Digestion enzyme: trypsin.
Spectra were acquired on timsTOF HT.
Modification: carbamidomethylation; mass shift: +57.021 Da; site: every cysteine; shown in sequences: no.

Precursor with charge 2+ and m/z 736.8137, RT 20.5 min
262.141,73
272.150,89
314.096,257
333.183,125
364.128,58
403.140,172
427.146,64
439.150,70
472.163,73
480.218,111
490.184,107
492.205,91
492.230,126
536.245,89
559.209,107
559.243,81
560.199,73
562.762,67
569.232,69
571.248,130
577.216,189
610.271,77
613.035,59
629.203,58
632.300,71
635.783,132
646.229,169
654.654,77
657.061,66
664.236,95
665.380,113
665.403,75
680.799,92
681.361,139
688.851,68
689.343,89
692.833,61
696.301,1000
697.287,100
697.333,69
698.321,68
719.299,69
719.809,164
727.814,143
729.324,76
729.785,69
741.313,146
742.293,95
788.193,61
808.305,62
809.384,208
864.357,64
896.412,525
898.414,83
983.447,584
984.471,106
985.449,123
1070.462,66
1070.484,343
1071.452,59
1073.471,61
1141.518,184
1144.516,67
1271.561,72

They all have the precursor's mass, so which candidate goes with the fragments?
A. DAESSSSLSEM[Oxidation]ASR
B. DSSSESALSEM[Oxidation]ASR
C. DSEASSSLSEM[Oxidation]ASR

Option C. Compare the matched b and y ions: 13 for A, 7 for B and 15 for C.

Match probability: 0.99
Explained peaks:
| m/z | ion |
|---|---|
| 314.096 | b_3-H2O |
| 333.183 | y_3 |
| 403.140 | b_4 |
| 472.163 | b_5-H2O |
| 480.218 | y_4 |
| 490.184 | b_5 |
| 492.230 | y_9 2+ |
| 559.209 | b_6-H2O |
| 577.216 | b_6 |
| 632.300 | y_6-CH4SO |
| 635.783 | y_12 2+ |
| 646.229 | b_7-H2O |
| 664.236 | b_7 |
| 696.301 | y_6 |
| 727.814 | p-H2O 2+ |
| 809.384 | y_7 |
| 864.357 | b_9 |
| 896.412 | y_8 |
| 983.447 | y_9 |
| 1070.484 | y_10 |
| 1141.518 | y_11 |